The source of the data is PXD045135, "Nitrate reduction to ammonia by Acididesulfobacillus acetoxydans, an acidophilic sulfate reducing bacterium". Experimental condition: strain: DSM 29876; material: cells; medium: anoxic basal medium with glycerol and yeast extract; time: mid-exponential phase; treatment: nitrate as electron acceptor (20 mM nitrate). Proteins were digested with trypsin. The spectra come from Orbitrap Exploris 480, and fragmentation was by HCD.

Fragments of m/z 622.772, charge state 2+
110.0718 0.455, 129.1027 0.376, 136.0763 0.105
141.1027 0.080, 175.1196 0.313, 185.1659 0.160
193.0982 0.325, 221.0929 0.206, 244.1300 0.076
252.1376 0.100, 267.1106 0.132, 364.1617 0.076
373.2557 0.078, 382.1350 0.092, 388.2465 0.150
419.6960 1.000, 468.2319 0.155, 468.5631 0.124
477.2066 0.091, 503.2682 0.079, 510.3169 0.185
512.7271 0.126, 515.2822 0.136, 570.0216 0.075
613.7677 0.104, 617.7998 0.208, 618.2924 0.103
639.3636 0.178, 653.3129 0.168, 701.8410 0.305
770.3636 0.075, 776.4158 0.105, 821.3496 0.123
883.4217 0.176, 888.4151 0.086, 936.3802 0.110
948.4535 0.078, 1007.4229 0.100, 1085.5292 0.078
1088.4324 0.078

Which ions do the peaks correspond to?
136.0763 immonium Y; 175.1196 y1; 193.0982 a2; 221.0929 b2; 388.2465 y3; 419.6960 y7^2+; 477.2066 y8^2+; 503.2682 y4; 512.7271 y9^2+; 613.7677 prec-H2O^2+; 618.2924 y5; 821.3496 y7-NH3; 936.3802 y8-NH3; 1007.4229 y9-NH3

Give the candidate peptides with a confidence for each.
GYADGYDDGRR
Chance of being right: 99%
Further peaks fit a co-eluting peptide: VLKDHEPEHPAAEEEHEHVVR (4+), giving 373.2557 y3; 510.3169 y4; 639.3636 y5; 776.4158 y6